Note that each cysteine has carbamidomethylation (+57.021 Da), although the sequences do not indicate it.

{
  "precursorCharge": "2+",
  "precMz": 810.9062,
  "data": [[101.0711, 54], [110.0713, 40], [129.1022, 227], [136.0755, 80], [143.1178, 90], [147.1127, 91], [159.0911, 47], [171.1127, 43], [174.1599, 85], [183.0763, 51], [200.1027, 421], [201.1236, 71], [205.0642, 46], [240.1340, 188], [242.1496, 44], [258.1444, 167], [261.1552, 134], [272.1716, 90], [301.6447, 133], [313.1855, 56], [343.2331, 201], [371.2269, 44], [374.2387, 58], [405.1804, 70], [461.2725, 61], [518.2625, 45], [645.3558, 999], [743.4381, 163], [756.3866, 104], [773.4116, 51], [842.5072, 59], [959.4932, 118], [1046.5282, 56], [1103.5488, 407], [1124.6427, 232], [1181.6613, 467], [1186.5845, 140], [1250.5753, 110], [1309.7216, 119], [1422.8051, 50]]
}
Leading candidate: LSGIM[Oxidation]GSWQPSSLNK, probability 0.99
Molecular formula: C70H113N19O23S
Calculated mass: 1619.7977 Da
Explained intensity: 63%
Backbone bonds with an ion: 12 of 14
Taxon: Xenopus laevis
Peptide ends: one end was not made by the enzyme
Order taken from the database: L1-S2, P10-S11
Fragment matches:
101.0711: Imm-Q
129.1022: y1-H2O
143.1178: int. GI-CO
147.1127: y1
159.0911: Imm-W
171.1127: int. GI
201.1236: b2
205.0642: int. M[Oxidation]G
240.1340: b3-H2O
258.1444: b3
261.1552: y2
343.2331: a4
371.2269: b4
374.2387: y3
405.1804: int. SGIM[Oxidation]
461.2725: y4
518.2625: b5
645.3558: y6
756.3866: y7-NH3
773.4116: y7
959.4932: y8
1046.5282: y9
1103.5488: y10
1186.5845: y11-CH4SO
1250.5753: y11

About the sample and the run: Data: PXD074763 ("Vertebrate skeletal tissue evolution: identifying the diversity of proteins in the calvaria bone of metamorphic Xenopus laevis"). Biological source: Xenopus laevis. Sample conditions: material: calvaria bone (frontoparietal); time: stage NF60 (metamorphic tadpole). The enzyme used for digestion was trypsin. The spectra were recorded on Q Exactive HF-X. Fragment m/z values are singly charged equivalents where a charge could be assigned, and as recorded otherwise.